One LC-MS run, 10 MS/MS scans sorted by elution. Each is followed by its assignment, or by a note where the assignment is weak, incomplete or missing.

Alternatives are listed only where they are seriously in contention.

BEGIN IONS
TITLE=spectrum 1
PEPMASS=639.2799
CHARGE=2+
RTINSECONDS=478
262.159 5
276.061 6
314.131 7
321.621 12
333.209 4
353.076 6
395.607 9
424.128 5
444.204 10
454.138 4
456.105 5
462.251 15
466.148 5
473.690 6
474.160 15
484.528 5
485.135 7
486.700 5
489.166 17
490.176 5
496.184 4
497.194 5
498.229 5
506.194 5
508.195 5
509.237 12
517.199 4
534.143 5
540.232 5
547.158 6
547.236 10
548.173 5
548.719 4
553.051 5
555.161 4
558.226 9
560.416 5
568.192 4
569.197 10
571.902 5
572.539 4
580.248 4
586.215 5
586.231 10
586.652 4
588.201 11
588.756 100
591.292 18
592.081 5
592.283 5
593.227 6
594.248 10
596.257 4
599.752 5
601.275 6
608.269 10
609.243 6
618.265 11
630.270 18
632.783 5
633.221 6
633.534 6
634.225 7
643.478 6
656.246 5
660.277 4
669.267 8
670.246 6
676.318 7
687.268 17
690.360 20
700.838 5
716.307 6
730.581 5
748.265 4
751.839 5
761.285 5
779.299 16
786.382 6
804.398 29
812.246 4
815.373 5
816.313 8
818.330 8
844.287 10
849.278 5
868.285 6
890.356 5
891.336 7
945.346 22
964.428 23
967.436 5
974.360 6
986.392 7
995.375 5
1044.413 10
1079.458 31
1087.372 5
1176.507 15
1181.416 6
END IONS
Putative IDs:
1. TPDC(cam)NVEEVSK, 99%
Monoisotopic mass: 1276.5605 Da
Error: -12.0 ppm
Intensity explained: 44%
Matched peaks: y3 +VSK 333.209, y4 +E 462.251, y5 +E 591.292, y6 +V 690.360, y7 +N 804.398, y8 +C(cam) 964.428, y9 +D 1079.458, y9 2+ 540.232, y10 +P 1176.507, y10 2+ 588.756, b3 +TPD 314.131, b4 +C(cam) 474.160, b5 +N 588.201, b6 +V 687.268, b7 +E 816.313, b8 +E 945.346, b9 +V 1044.413, y7-H2O 786.382, y10-NH3 2+ 580.248, b6-NH3 670.246, p-H2O 2+ 630.270, int DC(cam) 276.061

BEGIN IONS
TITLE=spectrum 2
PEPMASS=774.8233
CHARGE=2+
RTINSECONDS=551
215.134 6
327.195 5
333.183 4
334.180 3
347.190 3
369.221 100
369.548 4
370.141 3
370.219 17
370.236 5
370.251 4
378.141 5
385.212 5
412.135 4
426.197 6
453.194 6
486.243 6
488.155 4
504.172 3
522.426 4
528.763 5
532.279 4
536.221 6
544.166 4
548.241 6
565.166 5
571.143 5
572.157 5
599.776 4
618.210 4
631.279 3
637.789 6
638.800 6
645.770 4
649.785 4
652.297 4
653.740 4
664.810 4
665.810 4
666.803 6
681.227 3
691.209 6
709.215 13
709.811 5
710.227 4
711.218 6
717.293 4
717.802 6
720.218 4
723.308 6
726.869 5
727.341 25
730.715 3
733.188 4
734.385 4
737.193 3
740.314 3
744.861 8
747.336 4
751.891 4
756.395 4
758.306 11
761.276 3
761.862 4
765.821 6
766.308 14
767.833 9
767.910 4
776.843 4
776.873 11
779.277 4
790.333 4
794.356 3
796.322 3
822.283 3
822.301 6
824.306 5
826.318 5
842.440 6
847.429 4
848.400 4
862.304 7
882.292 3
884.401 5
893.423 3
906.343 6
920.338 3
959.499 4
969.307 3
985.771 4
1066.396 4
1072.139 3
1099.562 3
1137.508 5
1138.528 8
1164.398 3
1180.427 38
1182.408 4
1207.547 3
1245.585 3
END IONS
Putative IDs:
1. NC(cam)HC(cam)HIGWDPPR, 90%
Monoisotopic mass: 1547.6510 Da
Error: -12.3 ppm
Intensity explained: 39%
Matched peaks: y3 +PPR 369.221, y6 +GWD 727.341, y9 +C(cam)HI 1137.508, y10 2+ +H 637.789, y11 2+ +C(cam) 717.802, b3 +NC(cam)H 412.135, b4 +C(cam) 572.157, b5 +H 709.215, b6 +I 822.301, b9 +GWD 1180.427, b5-H2O 691.209, b7-NH3 862.304, a4 544.166, a5 681.227, p-H2O 2+ 765.821, p-NH3 2+ 766.308

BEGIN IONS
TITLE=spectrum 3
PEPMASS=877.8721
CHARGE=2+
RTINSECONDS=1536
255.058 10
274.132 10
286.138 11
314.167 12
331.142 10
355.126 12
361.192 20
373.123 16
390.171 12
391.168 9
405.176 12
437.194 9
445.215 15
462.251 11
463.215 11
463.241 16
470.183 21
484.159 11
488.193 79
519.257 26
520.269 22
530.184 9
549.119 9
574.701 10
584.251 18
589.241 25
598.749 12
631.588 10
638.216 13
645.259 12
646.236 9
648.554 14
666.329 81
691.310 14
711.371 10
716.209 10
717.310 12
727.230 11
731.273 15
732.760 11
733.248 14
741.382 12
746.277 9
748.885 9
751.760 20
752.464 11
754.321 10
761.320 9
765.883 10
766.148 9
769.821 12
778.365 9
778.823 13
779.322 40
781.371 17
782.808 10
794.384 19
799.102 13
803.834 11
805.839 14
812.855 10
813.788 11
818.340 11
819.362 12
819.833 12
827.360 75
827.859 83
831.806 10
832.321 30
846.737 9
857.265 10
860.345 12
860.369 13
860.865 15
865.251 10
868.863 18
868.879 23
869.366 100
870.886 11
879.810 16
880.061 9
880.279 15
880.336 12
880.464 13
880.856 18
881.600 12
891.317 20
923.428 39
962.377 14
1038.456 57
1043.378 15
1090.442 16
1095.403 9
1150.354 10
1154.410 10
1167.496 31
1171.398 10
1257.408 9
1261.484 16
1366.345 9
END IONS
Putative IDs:
1. TPSSDTQDEQFGTWR, 99%
Monoisotopic mass: 1753.7544 Da
Error: -14.1 ppm
Intensity explained: 43%
Matched peaks: y2 +WR 361.192, y4 +GT 519.257, y5 +F 666.329, y6 +Q 794.384, y7 +E 923.428, y8 +D 1038.456, y13 2+ 778.823, y14 2+ +P 827.360, b3 +TPS 286.138, b5 +SD 488.193, b6 +T 589.241, b7 +Q 717.310, b8 +D 832.321, y3-NH3 445.215, y13-H2O 2+ 769.821, y14-H2O 2+ 818.340, b5-H2O 470.183, p-H2O 2+ 868.879, p-NH3 2+ 869.366, int EQF 405.176, y14 2+ 13C 827.859

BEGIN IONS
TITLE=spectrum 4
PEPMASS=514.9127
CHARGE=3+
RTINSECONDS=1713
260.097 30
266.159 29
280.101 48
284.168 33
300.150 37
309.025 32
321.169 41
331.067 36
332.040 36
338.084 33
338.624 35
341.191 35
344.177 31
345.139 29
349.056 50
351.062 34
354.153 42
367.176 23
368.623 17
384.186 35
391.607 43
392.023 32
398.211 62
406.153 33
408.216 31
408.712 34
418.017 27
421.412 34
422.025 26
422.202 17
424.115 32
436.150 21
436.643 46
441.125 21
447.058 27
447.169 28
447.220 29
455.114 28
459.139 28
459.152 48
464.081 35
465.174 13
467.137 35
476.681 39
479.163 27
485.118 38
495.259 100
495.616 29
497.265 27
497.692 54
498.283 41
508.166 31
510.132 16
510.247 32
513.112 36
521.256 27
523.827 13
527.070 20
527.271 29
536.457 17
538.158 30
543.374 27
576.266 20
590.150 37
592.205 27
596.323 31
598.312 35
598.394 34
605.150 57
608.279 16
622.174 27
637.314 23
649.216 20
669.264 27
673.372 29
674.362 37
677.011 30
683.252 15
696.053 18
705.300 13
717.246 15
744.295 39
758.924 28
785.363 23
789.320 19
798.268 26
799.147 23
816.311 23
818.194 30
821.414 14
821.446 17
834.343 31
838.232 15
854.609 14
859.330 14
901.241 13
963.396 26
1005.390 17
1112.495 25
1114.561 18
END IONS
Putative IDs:
1. LGEEFEEITPGGHK, 90%
Monoisotopic mass: 1541.7362 Da
Error: -12.9 ppm
Intensity explained: 14%
Matched peaks: y2 +HK 284.168, y3 +G 341.191, y4 +G 398.211, y5 +P 495.259, y6 +T 596.323, y10 1114.561, b3 +LGE 300.150, b5 +EF 576.266, b6 +E 705.300, b7 +E 834.343, y2-H2O 266.159, y8-NH3 821.414

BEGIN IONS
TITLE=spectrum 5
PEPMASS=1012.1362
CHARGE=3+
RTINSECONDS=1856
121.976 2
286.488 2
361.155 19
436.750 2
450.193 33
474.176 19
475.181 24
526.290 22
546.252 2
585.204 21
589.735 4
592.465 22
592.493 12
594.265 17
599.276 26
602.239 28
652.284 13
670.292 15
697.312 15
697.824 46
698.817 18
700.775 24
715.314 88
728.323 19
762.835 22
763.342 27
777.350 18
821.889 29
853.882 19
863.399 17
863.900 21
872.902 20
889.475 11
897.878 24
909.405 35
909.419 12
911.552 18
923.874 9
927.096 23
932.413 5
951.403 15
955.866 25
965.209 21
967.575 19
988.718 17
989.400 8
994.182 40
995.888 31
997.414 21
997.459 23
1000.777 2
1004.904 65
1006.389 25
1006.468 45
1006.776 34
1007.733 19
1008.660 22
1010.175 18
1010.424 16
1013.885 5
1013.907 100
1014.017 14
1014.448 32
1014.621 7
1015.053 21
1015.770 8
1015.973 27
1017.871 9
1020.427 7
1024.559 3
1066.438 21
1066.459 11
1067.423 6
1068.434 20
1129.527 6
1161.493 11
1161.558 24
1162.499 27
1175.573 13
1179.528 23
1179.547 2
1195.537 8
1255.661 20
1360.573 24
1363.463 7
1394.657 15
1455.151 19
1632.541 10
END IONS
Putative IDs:
1. QEESQIPGKEEEASVTILDSSEEDKEK, 90%
Monoisotopic mass: 3033.4150 Da
Error: -9.3 ppm
Intensity explained: 24%
Matched peaks: y6 777.350, y8 +SS 951.403, y9 +D 1066.459, y10 +L 1179.547, b4 474.176, b5 +Q 602.239, b6 +I 715.314, b13 2+ 728.323, b21 2+ 1129.527, y10-H2O 1161.493, y10-NH3 1162.499, b5-NH3 585.204, b6-H2O 697.312, b14-H2O 2+ 762.835, b14-NH3 2+ 763.342, b16-NH3 2+ 863.399, p-NH3 3+ 1006.468, int PGKEEE 670.292, b16-NH3 2+ 13C 863.900

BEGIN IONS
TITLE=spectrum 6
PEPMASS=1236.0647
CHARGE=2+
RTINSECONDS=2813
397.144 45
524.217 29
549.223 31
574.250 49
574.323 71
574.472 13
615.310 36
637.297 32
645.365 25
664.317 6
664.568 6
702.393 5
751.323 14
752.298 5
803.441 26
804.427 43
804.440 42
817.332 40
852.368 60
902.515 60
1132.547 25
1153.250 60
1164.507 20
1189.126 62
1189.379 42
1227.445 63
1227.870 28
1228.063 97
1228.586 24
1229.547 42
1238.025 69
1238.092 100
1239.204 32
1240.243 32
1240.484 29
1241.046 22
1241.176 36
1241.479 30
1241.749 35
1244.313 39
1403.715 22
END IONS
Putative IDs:
1. YGTSNLDTSEGTLDDVTGAGAASLR, 90%
Monoisotopic mass: 2470.1460 Da
Error: -12.6 ppm
Intensity explained: 20%
Matched peaks: y6 574.323, y7 +A 645.365, y8 +G 702.393, y9 +T 803.441, y10 +V 902.515, y12 +DD 1132.547, y15 +GTL 1403.715, b7 751.323, b8 +T 852.368

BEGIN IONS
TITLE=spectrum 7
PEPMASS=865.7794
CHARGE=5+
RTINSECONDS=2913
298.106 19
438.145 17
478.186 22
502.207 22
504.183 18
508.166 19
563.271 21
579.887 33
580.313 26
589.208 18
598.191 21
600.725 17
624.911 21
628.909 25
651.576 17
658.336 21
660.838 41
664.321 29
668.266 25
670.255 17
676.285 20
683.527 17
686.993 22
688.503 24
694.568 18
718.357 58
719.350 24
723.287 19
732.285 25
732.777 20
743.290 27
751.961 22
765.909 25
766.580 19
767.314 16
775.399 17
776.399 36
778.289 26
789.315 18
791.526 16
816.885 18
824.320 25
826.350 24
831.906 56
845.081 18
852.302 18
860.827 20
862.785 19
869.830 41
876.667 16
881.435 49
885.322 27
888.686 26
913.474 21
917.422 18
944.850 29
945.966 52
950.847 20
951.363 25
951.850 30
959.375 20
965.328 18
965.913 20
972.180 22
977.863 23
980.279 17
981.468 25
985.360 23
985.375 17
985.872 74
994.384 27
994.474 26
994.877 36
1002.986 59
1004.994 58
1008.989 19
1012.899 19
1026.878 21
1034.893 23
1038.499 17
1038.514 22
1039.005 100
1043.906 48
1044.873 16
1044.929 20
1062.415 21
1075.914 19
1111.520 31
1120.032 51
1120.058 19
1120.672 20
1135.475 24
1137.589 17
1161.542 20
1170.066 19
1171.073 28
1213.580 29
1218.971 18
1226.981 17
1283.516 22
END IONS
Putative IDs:
1. VGDTEGEYHTASSENC(cam)YSVYADQVNIDYLM(ox)NRPQNLR, 90%
Monoisotopic mass: 4323.9073 Da
Error: -10.8 ppm
Intensity explained: 30%
Matched peaks: y10 2+ 660.838, y11 2+ +D 718.357, y13 2+ +NI 831.906, y14 2+ +V 881.435, y16 2+ +DQ 1002.986, y17 2+ +A 1038.514, y18 2+ +Y 1120.058, b5 502.207, b14 2+ 732.285, b15 2+ +N 789.315, b17 2+ +C(cam)Y 950.847, b18 2+ +S 994.384, b19 2+ +V 1043.906, y12-H2O 2+ 765.909, y16-NH3 2+ 994.474, y18-NH3 2+ 1111.520, b7-H2O 670.255, b14-H2O 2+ 723.287, b16-NH3 2+ 860.827, b18-H2O 2+ 985.375, b18-NH3 2+ 985.872, b19-H2O 2+ 1034.893, int YADQ 478.186, b18 2+ 13C 994.877

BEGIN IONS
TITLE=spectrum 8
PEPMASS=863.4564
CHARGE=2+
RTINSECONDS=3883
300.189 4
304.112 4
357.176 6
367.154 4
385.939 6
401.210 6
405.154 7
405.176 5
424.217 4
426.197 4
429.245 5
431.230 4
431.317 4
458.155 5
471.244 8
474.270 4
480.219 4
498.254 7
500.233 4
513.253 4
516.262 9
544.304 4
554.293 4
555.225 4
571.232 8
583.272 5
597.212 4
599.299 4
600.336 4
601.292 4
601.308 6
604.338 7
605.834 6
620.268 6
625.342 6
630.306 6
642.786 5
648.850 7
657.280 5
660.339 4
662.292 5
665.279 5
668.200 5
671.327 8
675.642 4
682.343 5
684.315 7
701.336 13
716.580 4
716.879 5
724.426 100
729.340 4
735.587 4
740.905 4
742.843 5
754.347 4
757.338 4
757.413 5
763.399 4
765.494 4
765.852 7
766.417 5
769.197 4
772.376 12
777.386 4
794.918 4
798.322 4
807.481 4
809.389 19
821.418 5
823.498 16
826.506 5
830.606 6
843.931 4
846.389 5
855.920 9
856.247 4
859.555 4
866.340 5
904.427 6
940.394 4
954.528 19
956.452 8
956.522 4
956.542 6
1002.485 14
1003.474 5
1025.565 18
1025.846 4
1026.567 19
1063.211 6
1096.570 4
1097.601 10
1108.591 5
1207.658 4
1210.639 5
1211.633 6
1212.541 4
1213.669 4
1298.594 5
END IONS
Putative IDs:
1. TSDVLNAAMVPLIEPR, 99%
Monoisotopic mass: 1724.9131 Da
Error: -8.6 ppm
Intensity explained: 38%
Matched peaks: y3 +EPR 401.210, y6 +PLI 724.426, y7 +V 823.498, y8 +M 954.528, y9 +A 1025.565, y11 +NA 1210.639, y11 2+ 605.834, b3 +TSD 304.112, b5 +VL 516.262, b6 +N 630.306, b7 +A 701.336, b8 +A 772.376, b10 +MV 1002.485, b5-H2O 498.254, b7-NH3 684.315, y9 13C 1026.567, y11 13C 1211.633

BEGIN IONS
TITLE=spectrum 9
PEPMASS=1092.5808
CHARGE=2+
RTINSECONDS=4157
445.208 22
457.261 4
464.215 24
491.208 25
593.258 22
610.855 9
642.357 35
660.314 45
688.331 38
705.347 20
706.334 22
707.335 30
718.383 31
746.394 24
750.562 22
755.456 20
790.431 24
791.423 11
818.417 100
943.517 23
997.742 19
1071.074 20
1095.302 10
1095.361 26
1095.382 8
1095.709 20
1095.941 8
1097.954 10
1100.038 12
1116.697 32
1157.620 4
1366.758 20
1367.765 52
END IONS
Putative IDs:
1. TPYTELLPITNWLNKPQR, 60%
Matched peaks: y5 642.357, y6 +L 755.456, y11 1366.758, b6 705.347, b7 +L 818.417, b4-H2O 445.208, a7 790.431

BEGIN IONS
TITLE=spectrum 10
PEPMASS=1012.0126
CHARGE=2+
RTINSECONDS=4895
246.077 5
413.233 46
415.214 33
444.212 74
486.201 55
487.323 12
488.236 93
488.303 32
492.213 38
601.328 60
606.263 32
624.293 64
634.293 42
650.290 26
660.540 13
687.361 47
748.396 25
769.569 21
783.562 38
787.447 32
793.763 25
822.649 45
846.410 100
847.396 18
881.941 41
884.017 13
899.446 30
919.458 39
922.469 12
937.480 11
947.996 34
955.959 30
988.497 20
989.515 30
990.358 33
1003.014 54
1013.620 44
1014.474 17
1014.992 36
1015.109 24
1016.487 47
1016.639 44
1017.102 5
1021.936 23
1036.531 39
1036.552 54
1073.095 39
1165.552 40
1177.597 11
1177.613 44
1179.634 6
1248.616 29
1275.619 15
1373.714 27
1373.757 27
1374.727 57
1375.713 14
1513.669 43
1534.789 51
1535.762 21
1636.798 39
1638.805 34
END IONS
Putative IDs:
1. LFGATC(cam)PVAALSSFLTPDR, 90%
Monoisotopic mass: 2022.0244 Da
Error: -6.8 ppm
Intensity explained: 22%
Matched peaks: y5 601.328, y6 +F 748.396, y8 +SS 922.469, y11 +AAL 1177.613, y13 +PV 1373.757, y17 2+ 881.941, b6 650.290, b8 +PV 846.410, b10 +AA 988.497, b13 +LSS 1275.619, b15 +FL 1535.762, b9-H2O 899.446, p-H2O 2+ 1003.014

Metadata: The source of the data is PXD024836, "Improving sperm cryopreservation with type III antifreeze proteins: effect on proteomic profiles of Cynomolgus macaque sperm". Recorded for this sample: organism: Macaca fascicularis; material: sperm. Digestion was done with trypsin. The mass spectrometer was timsTOF Pro.